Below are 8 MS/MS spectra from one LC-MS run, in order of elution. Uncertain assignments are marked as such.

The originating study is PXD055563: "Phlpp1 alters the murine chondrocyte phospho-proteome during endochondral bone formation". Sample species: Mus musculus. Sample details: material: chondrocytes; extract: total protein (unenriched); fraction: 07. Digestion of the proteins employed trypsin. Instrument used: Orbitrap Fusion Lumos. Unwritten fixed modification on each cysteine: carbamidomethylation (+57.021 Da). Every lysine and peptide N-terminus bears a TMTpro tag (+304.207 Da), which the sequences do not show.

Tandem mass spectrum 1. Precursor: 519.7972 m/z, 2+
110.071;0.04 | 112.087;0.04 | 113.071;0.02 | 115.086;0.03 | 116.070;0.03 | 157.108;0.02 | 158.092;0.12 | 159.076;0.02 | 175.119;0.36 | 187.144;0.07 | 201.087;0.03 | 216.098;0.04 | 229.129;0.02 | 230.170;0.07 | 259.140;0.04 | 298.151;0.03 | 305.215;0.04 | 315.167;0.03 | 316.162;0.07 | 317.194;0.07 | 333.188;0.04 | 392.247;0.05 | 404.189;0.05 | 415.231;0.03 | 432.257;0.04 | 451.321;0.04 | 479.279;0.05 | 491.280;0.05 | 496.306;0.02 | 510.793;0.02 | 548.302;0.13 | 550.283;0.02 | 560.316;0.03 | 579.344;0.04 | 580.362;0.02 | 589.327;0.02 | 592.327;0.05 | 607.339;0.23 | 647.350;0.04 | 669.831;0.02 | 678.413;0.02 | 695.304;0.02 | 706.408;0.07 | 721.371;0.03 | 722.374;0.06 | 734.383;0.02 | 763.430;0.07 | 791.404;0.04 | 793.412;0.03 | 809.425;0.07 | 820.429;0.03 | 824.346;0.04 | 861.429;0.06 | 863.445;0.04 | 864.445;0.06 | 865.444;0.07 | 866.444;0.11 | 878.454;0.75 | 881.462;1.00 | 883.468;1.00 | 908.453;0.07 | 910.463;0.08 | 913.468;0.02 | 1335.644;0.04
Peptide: SSQVGTR
P(correct): 90%
Peak assignments:
175.12	y1
607.34	b3
158.09	y1-NH3
763.43	b5
706.41	b4
316.16	y3-NH3
392.25	b1
479.28	b2
333.19	y3
305.22	intact tag
579.34	a3
112.09	imm R-NH3
259.14	y2-NH3
432.26	y4
647.35	y6
415.23	y4-NH3
560.32	y5
315.17	int(SQV)
589.33	b3-H2O
678.41	a4
510.79	precursor-H2O^2
157.11	y1-H2O
Another precursor seems to contribute: SEAEAAR, charge 2, m/z 519.28; its peaks: y3 317.19, b3 592.33, b4 721.37, b6 863.45

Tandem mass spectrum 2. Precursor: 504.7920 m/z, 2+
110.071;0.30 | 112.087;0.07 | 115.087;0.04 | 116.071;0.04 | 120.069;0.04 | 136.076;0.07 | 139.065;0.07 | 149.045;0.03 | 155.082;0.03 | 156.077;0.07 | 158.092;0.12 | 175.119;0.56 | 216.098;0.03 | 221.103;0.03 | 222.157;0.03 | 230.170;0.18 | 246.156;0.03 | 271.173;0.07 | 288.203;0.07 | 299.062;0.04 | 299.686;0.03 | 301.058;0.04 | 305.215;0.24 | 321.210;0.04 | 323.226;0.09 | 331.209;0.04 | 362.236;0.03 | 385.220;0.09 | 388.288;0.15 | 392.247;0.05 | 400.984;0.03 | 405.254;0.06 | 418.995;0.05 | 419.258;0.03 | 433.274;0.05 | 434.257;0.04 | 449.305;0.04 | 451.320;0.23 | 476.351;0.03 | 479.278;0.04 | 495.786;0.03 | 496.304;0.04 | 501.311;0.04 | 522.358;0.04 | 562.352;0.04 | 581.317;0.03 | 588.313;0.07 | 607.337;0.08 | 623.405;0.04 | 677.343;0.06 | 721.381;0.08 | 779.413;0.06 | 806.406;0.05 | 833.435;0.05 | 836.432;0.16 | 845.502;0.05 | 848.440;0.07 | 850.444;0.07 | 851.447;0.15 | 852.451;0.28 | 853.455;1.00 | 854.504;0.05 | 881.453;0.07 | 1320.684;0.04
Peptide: SSAGGGLR
P(correct): 75%
Peak assignments:
175.12	y1
305.22	intact tag
158.09	y1-NH3
385.22	y4-NH3
721.38	b6
607.34	b4
288.20	y2
112.09	imm R-NH3
271.17	y2-NH3
392.25	b1
479.28	b2
495.79	precursor-H2O^2

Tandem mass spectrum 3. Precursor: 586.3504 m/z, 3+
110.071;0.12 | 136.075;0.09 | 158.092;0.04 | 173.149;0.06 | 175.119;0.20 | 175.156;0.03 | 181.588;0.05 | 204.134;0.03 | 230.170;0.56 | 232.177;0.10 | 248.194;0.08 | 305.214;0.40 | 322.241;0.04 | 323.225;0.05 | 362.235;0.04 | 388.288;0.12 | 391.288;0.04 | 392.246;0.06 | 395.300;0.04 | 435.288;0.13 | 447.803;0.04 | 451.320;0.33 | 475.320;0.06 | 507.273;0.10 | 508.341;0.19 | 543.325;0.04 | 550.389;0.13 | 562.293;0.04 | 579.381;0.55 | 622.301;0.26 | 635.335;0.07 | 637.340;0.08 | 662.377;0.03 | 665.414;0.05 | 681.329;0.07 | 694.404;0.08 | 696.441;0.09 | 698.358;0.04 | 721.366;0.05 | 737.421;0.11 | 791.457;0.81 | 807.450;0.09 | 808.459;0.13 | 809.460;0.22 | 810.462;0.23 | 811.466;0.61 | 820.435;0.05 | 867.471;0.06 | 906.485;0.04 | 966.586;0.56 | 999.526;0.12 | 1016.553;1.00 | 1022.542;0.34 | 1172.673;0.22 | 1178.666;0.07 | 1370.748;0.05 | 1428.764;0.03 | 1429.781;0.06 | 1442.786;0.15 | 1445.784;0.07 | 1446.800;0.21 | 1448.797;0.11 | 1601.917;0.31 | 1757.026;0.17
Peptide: KNDPDAGK
P(correct): 98%
Peak assignments:
791.46	y5
966.59	b3
579.38	y3
305.21	intact tag
451.32	y1
508.34	y2
1757.03	precursor
694.40	y4
1178.67	b5
906.49	y6

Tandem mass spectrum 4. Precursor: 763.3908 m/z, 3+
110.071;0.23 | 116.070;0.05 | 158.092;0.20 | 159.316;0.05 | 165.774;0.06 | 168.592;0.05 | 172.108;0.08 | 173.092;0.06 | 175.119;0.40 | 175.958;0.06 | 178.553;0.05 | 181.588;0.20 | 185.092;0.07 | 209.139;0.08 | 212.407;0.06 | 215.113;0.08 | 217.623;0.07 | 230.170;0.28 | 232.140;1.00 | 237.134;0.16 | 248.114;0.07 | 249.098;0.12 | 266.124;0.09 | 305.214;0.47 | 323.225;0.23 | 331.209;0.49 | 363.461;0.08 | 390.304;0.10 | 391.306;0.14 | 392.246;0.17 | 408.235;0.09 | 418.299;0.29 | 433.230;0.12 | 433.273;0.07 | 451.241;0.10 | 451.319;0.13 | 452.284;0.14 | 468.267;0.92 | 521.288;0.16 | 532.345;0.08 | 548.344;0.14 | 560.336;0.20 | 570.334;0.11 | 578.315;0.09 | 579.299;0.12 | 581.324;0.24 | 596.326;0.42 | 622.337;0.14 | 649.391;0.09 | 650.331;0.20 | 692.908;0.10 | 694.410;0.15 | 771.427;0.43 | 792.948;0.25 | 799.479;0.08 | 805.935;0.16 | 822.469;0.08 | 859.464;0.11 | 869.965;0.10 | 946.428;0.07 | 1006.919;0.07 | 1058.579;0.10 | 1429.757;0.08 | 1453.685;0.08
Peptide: unknown

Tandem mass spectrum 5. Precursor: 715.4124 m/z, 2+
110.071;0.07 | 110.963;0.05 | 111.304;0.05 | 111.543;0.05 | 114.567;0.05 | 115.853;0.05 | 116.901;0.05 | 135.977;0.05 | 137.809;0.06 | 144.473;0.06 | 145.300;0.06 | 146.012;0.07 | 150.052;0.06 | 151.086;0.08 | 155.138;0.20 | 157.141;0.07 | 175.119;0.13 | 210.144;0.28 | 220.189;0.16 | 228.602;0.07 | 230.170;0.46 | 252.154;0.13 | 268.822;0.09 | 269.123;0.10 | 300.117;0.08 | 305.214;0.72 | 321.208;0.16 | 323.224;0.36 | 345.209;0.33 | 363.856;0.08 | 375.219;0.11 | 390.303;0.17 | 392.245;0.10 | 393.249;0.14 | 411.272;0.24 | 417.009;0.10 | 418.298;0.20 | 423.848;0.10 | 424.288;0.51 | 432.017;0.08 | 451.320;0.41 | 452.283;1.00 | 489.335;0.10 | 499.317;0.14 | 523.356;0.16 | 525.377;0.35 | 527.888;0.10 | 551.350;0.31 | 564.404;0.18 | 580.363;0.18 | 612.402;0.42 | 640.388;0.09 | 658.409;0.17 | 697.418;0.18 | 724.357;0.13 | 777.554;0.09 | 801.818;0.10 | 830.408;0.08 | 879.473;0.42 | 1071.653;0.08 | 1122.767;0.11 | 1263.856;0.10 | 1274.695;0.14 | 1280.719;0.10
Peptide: no peptide assigned

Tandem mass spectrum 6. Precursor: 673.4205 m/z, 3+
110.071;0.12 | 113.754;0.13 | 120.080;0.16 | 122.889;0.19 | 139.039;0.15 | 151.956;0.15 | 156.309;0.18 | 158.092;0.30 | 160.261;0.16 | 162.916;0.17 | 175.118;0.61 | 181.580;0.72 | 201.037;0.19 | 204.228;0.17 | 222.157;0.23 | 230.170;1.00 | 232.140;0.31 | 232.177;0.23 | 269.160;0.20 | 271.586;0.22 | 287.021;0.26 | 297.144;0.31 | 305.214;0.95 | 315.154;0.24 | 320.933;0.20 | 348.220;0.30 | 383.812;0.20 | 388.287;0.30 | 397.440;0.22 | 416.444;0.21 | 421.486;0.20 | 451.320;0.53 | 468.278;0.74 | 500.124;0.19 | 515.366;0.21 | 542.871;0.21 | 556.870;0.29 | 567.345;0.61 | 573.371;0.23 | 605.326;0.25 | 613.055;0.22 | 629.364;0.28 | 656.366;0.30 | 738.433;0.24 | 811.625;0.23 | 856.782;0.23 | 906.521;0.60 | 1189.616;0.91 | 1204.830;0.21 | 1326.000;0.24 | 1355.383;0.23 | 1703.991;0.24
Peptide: YVLKPATEGK
P(correct): 75%
Peak assignments:
305.21	intact tag
468.28	b1
567.35	b2
906.52	y6
451.32	y1
556.87	b4^2
738.43	y4

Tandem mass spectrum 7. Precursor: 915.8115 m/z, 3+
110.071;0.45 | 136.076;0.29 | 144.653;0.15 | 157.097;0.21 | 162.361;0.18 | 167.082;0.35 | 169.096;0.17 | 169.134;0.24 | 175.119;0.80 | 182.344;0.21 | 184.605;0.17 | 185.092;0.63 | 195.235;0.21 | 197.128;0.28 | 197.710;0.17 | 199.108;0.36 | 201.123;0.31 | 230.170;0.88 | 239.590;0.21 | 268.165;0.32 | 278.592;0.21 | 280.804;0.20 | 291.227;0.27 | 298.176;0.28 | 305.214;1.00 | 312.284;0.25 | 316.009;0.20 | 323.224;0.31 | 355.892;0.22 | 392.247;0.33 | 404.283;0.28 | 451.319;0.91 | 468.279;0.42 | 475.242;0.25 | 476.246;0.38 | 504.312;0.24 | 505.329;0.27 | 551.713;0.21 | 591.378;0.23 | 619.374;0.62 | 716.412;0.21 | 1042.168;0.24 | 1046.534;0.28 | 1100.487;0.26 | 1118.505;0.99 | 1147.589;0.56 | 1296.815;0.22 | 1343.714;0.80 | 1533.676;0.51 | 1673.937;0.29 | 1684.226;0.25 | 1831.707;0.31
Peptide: unknown

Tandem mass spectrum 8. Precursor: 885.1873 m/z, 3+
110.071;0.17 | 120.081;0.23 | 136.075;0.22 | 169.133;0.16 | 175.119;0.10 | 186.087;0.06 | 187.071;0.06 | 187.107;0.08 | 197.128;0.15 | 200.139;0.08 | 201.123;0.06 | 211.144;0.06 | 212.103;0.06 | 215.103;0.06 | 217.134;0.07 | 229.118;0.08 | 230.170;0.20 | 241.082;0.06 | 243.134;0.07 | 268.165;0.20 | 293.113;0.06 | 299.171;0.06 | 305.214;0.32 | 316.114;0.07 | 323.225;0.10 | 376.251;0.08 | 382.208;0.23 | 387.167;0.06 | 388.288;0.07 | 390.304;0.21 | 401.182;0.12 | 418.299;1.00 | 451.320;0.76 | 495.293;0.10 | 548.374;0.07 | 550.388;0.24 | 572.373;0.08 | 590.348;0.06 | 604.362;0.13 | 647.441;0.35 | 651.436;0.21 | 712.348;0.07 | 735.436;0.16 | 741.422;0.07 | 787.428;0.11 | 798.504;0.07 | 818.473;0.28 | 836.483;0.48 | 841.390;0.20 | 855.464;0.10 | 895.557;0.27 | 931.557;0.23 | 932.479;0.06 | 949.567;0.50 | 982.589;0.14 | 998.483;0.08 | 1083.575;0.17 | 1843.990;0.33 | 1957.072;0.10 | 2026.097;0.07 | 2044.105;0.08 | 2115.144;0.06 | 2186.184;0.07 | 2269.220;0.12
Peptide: none found